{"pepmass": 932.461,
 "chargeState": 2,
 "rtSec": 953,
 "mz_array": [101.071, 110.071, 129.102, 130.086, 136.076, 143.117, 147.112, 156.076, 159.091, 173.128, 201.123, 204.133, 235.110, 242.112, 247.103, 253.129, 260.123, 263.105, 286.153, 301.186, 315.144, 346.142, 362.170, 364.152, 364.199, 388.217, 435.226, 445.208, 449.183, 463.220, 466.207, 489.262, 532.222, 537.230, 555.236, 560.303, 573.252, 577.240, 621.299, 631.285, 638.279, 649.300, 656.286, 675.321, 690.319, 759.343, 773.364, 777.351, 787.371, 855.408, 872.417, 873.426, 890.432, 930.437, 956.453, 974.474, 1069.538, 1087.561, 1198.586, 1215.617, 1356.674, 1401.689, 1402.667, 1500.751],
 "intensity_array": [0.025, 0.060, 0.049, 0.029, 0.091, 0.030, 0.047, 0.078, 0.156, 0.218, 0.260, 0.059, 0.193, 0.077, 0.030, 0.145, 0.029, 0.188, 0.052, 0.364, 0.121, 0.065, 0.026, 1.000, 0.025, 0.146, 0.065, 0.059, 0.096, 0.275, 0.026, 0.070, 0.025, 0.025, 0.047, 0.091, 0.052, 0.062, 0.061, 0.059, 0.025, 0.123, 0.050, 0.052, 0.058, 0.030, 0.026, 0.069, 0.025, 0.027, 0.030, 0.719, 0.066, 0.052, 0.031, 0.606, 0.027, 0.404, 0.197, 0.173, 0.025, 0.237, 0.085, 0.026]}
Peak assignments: 147.112 (y1+), 204.133 (y2+), 301.186 (y3+), 388.217 (y4+), 489.262 (y5+), 560.303 (y6+), 675.321 (y7+), 873.426 (y9+), 974.474 (y10+), 1087.561 (y11+), 1215.617 (y12+), 1401.689 (y13+), 1500.751 (y14+), 201.123 (b2+), 364.152 (b3+), 463.220 (b4+), 649.300 (b5+), 777.351 (b6+), 890.432 (b7+), 129.102 (y1-H2O+), 130.086 (y1-NH3+), 855.408 (y9-H2O+), 956.453 (y10-H2O+), 1069.538 (y11-H2O+), 1198.586 (y12-NH3+), 346.142 (b3-H2O+), 445.208 (b4-H2O+), 631.285 (b5-H2O+), 759.343 (b6-H2O+), 872.417 (b7-H2O+), 173.128 (a2+), 435.226 (a4+), 621.299 (a5+), 235.110 (int. VM[Dioxidation]-CO), 242.112 (int. SPG), 260.123 (int. ATS), 263.105 (int. VM[Dioxidation]), 286.153 (int. VW), 315.144 (int. WQ), 362.170 (int. VM[Dioxidation]V), 449.183 (int. M[Dioxidation]VW), 573.252 (int. PTDATS), 577.240 (int. M[Dioxidation]VWQ), 101.071 (imm Q), 159.091 (imm W)
Top candidate: TVM[Dioxidation]VWQLTPTDATSPGK, probability 0.90
Molecular formula: C81H130N20O28S | Intensity explained: 88% | Backbone bonds with an ion: 14 of 16 | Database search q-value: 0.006 | Protein match: Small ribosomal subunit protein RACK1 (gpbB, P46800) | Species: Dictyostelium discoideum | Residues the ladder does not order: T1-V2, P9-T10

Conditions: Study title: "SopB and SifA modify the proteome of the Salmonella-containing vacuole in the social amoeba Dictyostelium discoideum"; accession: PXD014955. The study covers Dictyostelium discoideum and Salmonella enterica subsp. enterica serovar Typhimurium str. 14028S. Conditions of this sample: fraction: gel slice 7. The peptides result from digestion with trypsin. Mass spectrometer: Q Exactive. Fragmentation method: HCD.